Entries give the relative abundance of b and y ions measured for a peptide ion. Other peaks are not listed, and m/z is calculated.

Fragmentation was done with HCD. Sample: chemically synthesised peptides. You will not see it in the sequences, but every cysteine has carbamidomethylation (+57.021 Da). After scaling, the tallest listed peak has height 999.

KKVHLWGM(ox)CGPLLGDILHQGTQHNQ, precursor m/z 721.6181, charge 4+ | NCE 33
• 129.102 → 999 b2 2+
• 147.076 → 951 y1
• 257.197 → 71 b2
• 261.119 → 285 y2
• 356.266 → 95 b3
• 396.748 → 48 b6 2+
• 398.178 → 309 y3
• 425.258 → 71 b7 2+
• 475.215 → 262 y8 2+
• 493.325 → 143 b4
• 498.776 → 48 b8 2+
• 531.757 → 71 y9 2+
• 557.625 → 71 y15 3+
• 578.791 → 48 b9 2+
• 588.299 → 143 y10 2+
• 606.409 → 214 b5
• 607.302 → 262 b10 2+
• 674.324 → 285 y12 2+
• 684.306 → 238 y6
• 712.370 → 143 b12 2+
• 730.866 → 309 y13 2+
• 768.913 → 95 b13 2+
• 787.408 → 143 y14 2+
• 792.488 → 48 b6
• 812.365 → 143 y7
• 835.934 → 238 y15 2+
• 854.937 → 119 b15 2+
• 864.445 → 119 y16 2+
• 944.460 → 95 y17 2+
• 949.423 → 262 y8
• 1062.508 → 119 y9
• 1347.640 → 71 y12

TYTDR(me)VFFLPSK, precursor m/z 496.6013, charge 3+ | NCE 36
• 147.113 → 290 y1
• 234.145 → 360 y2
• 265.118 → 80 b2
• 331.198 → 999 y3
• 444.282 → 90 y4
• 504.305 → 80 y8 2+
• 561.819 → 20 y9 2+
• 591.350 → 20 y5
• 612.343 → 330 y10 2+
• 693.874 → 50 y11 2+
• 738.419 → 10 y6
• 897.446 → 20 b7

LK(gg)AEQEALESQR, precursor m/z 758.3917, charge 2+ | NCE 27
• 175.119 → 50 y1
• 356.229 → 240 b2
• 390.210 → 140 y3
• 427.266 → 100 b3
• 519.252 → 140 y4
• 556.309 → 60 b4
• 632.336 → 90 y5
• 684.367 → 30 b5
• 701.850 → 260 y11 2+
• 703.373 → 170 y6
• 813.410 → 40 b6
• 832.416 → 170 y7
• 884.447 → 60 b7
• 960.474 → 210 y8
• 997.531 → 70 b8
• 1089.517 → 340 y9
• 1126.574 → 60 b9
• 1160.554 → 999 y10

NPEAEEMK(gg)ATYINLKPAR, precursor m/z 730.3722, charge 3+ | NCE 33
• 175.119 → 230 y1
• 212.103 → 430 b2
• 341.146 → 230 b3
• 343.209 → 959 y3
• 349.719 → 100 y6 2+
• 406.261 → 140 y7 2+
• 412.183 → 130 b4
• 471.304 → 400 y4
• 487.793 → 90 y8 2+
• 538.317 → 110 y9 2+
• 541.225 → 90 b5
• 573.835 → 210 y10 2+
• 584.388 → 310 y5
• 670.268 → 140 b6
• 694.904 → 170 y11 2+
• 698.431 → 999 y6
• 760.424 → 190 y12 2+
• 811.515 → 589 y7
• 824.946 → 120 y13 2+
• 889.467 → 160 y14 2+
• 924.985 → 270 y15 2+
• 974.578 → 480 y8
• 989.507 → 110 y16 2+
• 1075.626 → 649 y9
• 1146.663 → 639 y10

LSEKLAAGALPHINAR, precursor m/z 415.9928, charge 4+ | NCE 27
• 175.119 → 30 y1
• 201.123 → 80 b2
• 305.675 → 150 y5 2+
• 321.695 → 20 b6 2+
• 354.201 → 799 y6 2+
• 360.199 → 90 y3
• 410.743 → 110 y7 2+
• 421.243 → 10 b9 2+
• 444.602 → 230 y13 3+
• 446.262 → 40 y8 2+
• 458.261 → 120 b4
• 473.283 → 200 y4
• 474.772 → 340 y9 2+
• 487.616 → 70 y14 3+
• 510.291 → 360 y10 2+
• 516.627 → 999 y15 3+
• 545.809 → 390 y11 2+
• 571.345 → 40 b5
• 602.352 → 260 y12 2+
• 610.342 → 130 y5
• 642.382 → 100 b6
• 666.399 → 110 y13 2+
• 707.395 → 719 y6
• 708.404 → 250 b14 2+
• 770.441 → 10 b8
• 820.479 → 40 y7
• 841.478 → 60 b9
• 948.537 → 30 y9
• 1019.574 → 20 y10

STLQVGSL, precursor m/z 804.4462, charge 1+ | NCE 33
• 132.102 → 36 y1
• 189.087 → 369 b2
• 219.134 → 166 y2
• 276.155 → 119 y3
• 302.171 → 321 b3
• 375.224 → 155 y4
• 430.230 → 999 b4
• 503.282 → 143 y5
• 529.298 → 309 b5
• 586.320 → 71 b6
• 616.366 → 36 y6
• 673.352 → 48 b7